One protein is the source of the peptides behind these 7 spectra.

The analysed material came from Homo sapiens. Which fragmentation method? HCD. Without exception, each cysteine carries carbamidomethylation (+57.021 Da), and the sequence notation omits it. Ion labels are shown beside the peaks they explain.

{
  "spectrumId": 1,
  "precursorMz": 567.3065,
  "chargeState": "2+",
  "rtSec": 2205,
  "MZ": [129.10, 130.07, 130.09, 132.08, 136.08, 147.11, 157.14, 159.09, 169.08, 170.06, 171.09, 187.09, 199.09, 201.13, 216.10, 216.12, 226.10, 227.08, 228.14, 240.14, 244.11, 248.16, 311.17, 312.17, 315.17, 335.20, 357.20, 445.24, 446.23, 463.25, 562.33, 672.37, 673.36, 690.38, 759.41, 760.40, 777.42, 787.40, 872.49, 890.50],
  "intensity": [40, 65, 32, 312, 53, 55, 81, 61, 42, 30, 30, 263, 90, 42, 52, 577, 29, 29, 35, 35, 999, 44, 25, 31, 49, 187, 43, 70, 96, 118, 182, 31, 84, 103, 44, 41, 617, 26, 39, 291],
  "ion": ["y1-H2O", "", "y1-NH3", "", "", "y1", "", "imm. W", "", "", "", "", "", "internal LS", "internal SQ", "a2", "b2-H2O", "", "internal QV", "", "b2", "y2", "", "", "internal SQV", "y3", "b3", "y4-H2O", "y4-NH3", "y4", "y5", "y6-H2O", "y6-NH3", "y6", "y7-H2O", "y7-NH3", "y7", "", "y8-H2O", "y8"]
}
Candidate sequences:
#1 GWLSQVQSTK (confident)

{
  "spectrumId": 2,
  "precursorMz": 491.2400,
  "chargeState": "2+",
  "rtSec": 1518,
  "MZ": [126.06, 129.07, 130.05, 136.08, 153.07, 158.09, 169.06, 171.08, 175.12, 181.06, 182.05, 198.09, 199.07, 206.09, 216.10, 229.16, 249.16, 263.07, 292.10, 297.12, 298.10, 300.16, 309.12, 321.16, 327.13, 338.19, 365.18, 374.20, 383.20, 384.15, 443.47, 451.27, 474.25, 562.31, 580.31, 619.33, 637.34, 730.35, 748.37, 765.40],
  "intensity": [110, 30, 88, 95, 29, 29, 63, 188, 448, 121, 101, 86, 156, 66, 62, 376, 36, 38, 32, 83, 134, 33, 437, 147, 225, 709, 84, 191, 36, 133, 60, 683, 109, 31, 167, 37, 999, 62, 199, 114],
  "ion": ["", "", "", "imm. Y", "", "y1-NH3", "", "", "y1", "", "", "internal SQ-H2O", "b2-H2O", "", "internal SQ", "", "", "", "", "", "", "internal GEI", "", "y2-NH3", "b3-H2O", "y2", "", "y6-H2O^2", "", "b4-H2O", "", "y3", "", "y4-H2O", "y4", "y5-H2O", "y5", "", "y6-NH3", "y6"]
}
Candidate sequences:
#1 ESQGEIYR (confident)

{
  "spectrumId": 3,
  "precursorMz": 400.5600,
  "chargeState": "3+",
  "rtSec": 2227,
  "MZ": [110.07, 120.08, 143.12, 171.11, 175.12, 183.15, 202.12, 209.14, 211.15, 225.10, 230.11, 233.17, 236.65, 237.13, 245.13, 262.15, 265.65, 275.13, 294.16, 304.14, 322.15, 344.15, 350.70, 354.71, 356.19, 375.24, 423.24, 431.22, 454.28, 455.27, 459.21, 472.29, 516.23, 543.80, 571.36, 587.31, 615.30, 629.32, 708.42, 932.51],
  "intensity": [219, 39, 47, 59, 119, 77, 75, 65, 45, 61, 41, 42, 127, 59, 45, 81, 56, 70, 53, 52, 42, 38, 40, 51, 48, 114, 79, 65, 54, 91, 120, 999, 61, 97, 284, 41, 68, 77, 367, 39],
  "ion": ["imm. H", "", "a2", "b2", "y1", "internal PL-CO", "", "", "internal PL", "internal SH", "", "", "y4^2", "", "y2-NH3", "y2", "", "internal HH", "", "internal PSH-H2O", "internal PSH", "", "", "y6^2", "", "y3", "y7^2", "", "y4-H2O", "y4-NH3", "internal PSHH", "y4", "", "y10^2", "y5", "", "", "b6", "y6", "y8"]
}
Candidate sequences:
#1 LGPSHHVPLSR (probable)

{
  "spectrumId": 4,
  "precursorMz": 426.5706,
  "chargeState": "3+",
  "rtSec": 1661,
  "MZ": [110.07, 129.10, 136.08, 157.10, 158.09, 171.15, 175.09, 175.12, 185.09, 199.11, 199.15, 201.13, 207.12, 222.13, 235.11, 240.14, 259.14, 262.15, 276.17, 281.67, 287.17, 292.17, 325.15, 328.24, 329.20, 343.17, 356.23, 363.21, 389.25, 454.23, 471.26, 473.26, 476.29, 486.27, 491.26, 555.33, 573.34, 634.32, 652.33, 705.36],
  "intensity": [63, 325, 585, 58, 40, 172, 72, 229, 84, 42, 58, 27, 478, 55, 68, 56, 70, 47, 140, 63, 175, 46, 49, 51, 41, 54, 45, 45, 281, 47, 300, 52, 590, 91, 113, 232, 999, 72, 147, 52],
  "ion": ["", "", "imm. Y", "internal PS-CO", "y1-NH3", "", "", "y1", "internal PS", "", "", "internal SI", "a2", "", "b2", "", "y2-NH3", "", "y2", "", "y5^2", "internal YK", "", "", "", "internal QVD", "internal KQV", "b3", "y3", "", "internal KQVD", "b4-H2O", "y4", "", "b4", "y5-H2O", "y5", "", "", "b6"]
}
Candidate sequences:
#1 AYKQVDPSITR (confident)

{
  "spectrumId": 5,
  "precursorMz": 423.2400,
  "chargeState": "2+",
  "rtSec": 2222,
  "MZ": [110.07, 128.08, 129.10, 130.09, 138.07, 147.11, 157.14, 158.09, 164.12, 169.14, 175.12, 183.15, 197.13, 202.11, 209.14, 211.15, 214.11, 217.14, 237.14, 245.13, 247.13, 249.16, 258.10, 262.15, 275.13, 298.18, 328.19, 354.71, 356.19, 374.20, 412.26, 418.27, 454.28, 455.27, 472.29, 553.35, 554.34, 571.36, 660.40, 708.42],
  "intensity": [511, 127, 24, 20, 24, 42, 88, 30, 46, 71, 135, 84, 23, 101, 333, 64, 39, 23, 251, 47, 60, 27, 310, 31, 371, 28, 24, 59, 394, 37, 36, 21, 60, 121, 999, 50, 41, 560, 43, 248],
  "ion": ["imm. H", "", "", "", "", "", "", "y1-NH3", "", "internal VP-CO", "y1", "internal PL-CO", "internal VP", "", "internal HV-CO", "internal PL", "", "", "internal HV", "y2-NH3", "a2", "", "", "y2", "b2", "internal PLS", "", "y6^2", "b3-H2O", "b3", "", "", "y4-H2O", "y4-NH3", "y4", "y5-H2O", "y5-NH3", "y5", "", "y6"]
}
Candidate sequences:
#1 HHVPLSR (probable)

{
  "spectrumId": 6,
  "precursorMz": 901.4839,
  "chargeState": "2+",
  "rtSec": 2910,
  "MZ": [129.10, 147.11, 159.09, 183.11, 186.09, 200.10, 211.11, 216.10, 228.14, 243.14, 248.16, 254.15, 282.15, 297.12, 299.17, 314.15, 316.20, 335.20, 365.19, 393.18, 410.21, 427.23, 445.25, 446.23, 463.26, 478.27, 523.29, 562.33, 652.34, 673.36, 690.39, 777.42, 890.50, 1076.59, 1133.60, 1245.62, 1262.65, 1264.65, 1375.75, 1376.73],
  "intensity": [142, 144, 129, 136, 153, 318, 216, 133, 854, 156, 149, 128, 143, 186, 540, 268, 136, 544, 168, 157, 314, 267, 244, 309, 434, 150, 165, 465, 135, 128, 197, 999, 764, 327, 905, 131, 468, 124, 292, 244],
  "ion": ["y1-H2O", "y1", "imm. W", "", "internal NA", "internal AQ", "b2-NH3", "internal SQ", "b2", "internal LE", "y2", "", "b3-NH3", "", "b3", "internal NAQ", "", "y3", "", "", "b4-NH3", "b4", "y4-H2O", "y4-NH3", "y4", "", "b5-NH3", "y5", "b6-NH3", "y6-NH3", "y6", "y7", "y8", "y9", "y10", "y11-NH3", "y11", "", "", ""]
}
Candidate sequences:
#1 LNAQLEGWLSQVQSTK (confident)

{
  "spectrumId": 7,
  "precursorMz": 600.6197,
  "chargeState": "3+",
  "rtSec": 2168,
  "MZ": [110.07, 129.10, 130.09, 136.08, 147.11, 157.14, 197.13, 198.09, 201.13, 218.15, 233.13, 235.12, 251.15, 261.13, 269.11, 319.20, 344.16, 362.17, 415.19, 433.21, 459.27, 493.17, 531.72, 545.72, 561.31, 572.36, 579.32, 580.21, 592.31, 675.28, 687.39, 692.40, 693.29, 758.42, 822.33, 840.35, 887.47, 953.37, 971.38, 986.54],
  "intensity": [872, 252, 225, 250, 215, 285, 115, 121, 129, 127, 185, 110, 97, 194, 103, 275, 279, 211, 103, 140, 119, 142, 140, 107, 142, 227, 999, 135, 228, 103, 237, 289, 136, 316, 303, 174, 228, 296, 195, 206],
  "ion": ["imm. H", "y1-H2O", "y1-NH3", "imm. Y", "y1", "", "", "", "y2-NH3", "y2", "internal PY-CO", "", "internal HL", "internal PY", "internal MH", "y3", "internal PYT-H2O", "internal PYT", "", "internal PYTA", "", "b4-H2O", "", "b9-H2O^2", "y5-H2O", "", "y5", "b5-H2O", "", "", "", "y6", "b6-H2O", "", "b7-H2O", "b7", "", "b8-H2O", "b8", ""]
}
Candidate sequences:
#1 EDEHSIEMHLPYTAK (confident)

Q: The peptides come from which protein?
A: Protein MEMO1 (MEMO1, Q9Y316).

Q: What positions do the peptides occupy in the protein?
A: LNAQLEGWLSQVQSTK (24-39), GWLSQVQSTK (30-39), AYKQVDPSITR (62-72), LGPSHHVPLSR (77-87), HHVPLSR (81-87), EDEHSIEMHLPYTAK (128-142), ESQGEIYR (204-211).

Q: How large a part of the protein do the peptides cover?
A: The protein has 297 residues and they cover 61 of them (21%).